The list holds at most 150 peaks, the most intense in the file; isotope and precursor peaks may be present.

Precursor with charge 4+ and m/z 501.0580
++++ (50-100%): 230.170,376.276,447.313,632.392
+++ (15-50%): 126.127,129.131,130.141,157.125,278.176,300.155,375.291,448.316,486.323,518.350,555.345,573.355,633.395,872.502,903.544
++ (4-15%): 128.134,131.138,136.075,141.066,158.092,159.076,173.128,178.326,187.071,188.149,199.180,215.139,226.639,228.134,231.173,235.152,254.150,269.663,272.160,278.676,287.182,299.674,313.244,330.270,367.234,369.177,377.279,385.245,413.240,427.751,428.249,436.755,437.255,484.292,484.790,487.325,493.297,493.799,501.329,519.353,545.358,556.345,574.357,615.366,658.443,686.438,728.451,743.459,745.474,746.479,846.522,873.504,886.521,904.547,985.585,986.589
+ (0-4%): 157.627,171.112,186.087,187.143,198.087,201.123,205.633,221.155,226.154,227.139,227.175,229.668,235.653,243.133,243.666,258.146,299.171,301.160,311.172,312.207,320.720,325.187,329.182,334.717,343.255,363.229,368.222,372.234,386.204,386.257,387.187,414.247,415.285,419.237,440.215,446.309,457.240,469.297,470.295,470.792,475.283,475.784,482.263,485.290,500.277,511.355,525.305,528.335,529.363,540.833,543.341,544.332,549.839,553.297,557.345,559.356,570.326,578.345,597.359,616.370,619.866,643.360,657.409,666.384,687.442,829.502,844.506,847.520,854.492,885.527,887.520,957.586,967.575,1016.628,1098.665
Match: K[+229.1629]QSLGELIGTLNAAK[+229.1629] [95%]
Modified residues: a TMT 6/10/11-plex tag on K1 and a TMT 6/10/11-plex tag on K15
Calculated mass: 2000.2036 Da
Precursor mass error: -0.3 ppm
Matched intensity: 85%
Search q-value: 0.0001
Protein match: Triosephosphate isomerase (TPI1, P60174)
Residues: 19-33
Residues the ladder does not order: K1-Q2
Ions assigned: 126.127 reporter, 128.134 reporter, 129.131 reporter, 130.141 reporter, 131.138 reporter, 141.066 int. GT-H2O, 158.092 int. NA-CO, 159.076 int. GT, 171.112 int. LG, 173.128 int. SL-CO, 186.087 int. NA, 187.071 int. GE, 187.143 int. TL-CO, 199.180 int. LI-CO, 201.123 int. SL, 215.139 int. TL, 227.175 int. LI, 228.134 int. LN, 230.170 intact tag, 231.173 intact tag isotope, 235.152 b2-NH3++, 235.653 b2-NH3++ isotope, 243.133 int. EL, 243.666 b2++, 254.150 int. IGT-H2O, 258.146 int. SLG, 272.160 int. IGT, 278.176 b3-H2O++, 278.676 b3-H2O++ isotope, 287.182 b3++, 299.171 int. LNA, 300.155 int. LGE, 301.160 int. LGE isotope, 311.172 int. QSL-H2O, 329.182 int. QSL, 330.270 a1, 334.717 b4-H2O++, 363.229 b5-H2O++, 372.234 b5++, 376.276 y1, 377.279 y1 isotope, 385.245 int. LIGT, 386.204 int. QSLG, 387.187 int. SLGE, 413.240 int. LGEL, 414.247 int. LGEL isotope, 427.751 b6-H2O++, 428.249 b6-H2O++ isotope, 436.755 b6++, 437.255 b6++ isotope, 447.313 y2, 448.316 y2 isotope, 469.297 b2-NH3, 484.292 b7-H2O++, 484.790 b7-H2O++ isotope, 485.290 b7-H2O++ 2nd isotope, 486.323 b2, 487.325 b2 isotope, 493.297 b7++, 493.799 b7++ isotope, 518.350 y3, 519.353 y3 isotope, 540.833 b8-H2O++, 545.358 a3, 549.839 b8++, 555.345 b3-H2O, 556.345 b3-H2O isotope, 557.345 b3-H2O 2nd isotope, 573.355 b3, 574.357 b3 isotope, 578.345 b9++, 615.366 y4-NH3, 616.370 y4-NH3 isotope, 619.866 b10-H2O++, 632.392 y4, 633.395 y4 isotope, 658.443 a4, 686.438 b4, 687.442 b4 isotope, 728.451 y5-NH3, 743.459 b5, 745.474 y5, 746.479 y5 isotope, 829.502 y6-NH3, 844.506 a6, 846.522 y6, 847.520 y6 isotope, 854.492 b6-H2O, 872.502 b6, 873.504 b6 isotope, 885.527 y7-H2O, 886.521 y7-NH3, 887.520 y7-NH3 isotope, 903.544 y7, 904.547 y7 isotope, 957.586 a7, 967.575 b7-H2O, 985.585 b7, 986.589 b7 isotope, 1016.628 y8, 1098.665 b8

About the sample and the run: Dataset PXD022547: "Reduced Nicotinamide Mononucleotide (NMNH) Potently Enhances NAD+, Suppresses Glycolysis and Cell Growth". Species: Homo sapiens. Sample details: material: cultured cells. The protease used was trypsin. Instrument: Orbitrap Fusion Lumos (fragmentation by HCD).